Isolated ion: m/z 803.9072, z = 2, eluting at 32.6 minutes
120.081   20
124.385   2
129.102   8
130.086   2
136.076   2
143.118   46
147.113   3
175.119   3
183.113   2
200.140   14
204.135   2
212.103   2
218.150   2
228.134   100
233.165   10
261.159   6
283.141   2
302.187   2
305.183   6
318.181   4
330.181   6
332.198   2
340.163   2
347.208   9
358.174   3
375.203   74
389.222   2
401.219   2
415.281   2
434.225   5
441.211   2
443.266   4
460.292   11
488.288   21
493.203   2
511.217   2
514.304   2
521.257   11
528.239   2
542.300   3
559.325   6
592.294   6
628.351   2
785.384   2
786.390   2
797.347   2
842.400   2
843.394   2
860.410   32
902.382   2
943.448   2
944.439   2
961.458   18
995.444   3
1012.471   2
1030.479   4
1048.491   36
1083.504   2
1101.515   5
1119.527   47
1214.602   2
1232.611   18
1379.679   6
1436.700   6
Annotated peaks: 147.11 = y1; 218.15 = y2; 305.18 = y3; 434.23 = y4; 521.26 = y5; 592.29 = y6; 860.41 = y9; 961.46 = y10; 1048.49 = y11; 1119.53 = y12; 1232.61 = y13; 1379.68 = y14; 1436.70 = y15; 228.13 = b2; 375.20 = b3; 488.29 = b4; 559.33 = b5; 129.10 = y1-H2O; 130.09 = y1-NH3; 785.38 = y8-H2O; 842.40 = y9-H2O; 943.45 = y10-H2O; 944.44 = y10-NH3; 1030.48 = y11-H2O; 1101.52 = y12-H2O; 1214.60 = y13-H2O; 628.35 = b6-H2O; 143.12 = a1; 200.14 = a2; 347.21 = a3; 460.29 = a4; 212.10 = internal-PN; 233.17 = internal-FI-CO; 261.16 = internal-FI; 283.14 = internal-PNA; 318.18 = internal-GFI; 332.20 = internal-FIA; 340.16 = internal-GPNA; 120.08 = Imm-F
ID: [+57.0215]-LGFIASTGPNASESAK (prob. 85%)
Mods: carbamidomethylation on the N-terminus; Elemental formula: C69H111N19O25; Precursor mass error: -0.0 ppm; Backbone bonds with an ion: 13 of 15; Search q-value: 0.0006; Protein: protein-glutamine gamma-glutamyltransferase (TGM3, F6YMM5); Position in protein: 54-69; Observed mass: 1605.800 Da; Order not shown by the fragments: G8-N10

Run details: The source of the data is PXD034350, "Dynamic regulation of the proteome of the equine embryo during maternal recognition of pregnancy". The sample comes from Equus caballus. Conditions of this sample: material: embryo (conceptus). Digest: trypsin. The fragmentation method was HCD, and the measurements were made on Q Exactive HF.